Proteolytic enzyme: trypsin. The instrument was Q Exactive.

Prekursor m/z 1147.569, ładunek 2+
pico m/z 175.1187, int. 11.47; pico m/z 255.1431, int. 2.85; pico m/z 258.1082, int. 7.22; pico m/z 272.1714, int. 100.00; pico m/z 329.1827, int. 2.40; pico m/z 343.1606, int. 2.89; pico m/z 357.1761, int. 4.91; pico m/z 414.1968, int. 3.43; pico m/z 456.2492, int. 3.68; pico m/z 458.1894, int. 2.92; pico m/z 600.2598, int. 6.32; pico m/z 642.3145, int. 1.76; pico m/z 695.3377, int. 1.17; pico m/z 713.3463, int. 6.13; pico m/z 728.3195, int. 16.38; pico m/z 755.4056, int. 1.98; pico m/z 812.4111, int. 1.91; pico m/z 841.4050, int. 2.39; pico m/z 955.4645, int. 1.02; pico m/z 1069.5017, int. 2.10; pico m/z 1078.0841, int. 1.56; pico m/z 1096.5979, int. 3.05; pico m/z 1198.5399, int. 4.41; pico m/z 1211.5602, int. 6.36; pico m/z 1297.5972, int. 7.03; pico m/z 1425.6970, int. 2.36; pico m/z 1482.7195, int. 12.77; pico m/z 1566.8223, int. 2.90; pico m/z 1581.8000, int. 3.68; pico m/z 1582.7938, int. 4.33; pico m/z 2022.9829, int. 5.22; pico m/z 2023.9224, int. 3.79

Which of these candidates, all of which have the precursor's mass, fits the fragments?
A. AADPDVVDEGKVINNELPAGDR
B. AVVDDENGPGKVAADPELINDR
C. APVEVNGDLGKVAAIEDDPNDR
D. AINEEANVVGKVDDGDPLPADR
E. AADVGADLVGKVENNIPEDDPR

Result: E, AADVGADLVGKVENNIPEDDPR. Matched fragment ions of the b and y series: 2 for A, 2 for B, 1 for C, 3 for D and 19 for E.

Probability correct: 0.99
Fragment matches: 175.1187 y1 | 255.1431 y2-NH3 | 258.1082 b3 | 272.1714 y2 | 329.1827 a4 | 343.1606 internal-VEN | 357.1761 b4 | 414.1968 b5 | 600.2598 b7 | 695.3377 b8-H2O | 713.3463 b8 | 728.3195 y6 | 812.4111 b9 | 841.4050 y7 | 1069.5017 y9 | 1096.5979 b12 | 1198.5399 y10 | 1297.5972 y11 | 1425.6970 y12 | 1482.7195 y13 | 1566.8223 b16 | 1581.8000 y14 | 1582.7938 y14 13C | 2022.9829 b20